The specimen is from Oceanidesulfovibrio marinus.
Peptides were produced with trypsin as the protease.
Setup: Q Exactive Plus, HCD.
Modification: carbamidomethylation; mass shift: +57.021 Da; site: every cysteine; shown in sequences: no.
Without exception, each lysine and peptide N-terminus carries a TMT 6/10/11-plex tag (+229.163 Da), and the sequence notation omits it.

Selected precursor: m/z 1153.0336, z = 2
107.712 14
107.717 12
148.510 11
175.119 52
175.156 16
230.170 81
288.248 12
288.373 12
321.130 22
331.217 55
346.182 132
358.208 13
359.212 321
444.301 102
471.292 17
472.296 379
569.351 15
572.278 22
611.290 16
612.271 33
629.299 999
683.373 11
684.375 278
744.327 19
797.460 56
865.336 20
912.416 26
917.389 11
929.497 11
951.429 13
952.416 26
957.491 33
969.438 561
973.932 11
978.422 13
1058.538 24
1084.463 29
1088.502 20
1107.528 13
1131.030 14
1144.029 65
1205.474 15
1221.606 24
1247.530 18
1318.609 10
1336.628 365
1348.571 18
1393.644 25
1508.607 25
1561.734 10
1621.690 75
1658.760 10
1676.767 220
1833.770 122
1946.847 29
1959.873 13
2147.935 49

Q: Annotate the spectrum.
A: y6 = 629.299 | y10 = 969.438 | b2 = 472.296 | b9 = 1336.628 | b1 = 359.212 | b4 = 684.375 | b13 = 1676.767 | y3 = 346.182 | y17 = 1833.770 | a2 = 444.301 | cleaved tag = 230.170 | y15 = 1621.690 | prec-H2O++ = 1144.029 | b5 = 797.460 | a1 = 331.217 | y1 = 175.119 | y6-NH3 = 612.271 | b6 = 957.491 | y18 = 1946.847 | y11 = 1084.463 | y9 = 912.416 | y10-NH3 = 952.416 | b10 = 1393.644 | y14 = 1508.607 | b7 = 1058.538 | b8 = 1221.606 | y5 = 572.278 | y7 = 744.327 | y12 = 1247.530 | y13 = 1348.571 | y6-H2O = 611.290 | b3 = 569.351 | y10-H2O = 951.429 | b16 = 1959.873 | y17++ = 917.389 | a6 = 929.497 | y18++ = 973.932 | b13-H2O = 1658.760 | b12 = 1561.734 | b9-H2O = 1318.609

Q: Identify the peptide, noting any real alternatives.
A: ELPDLCTYDGPADGPEGNR (confidence 0.99)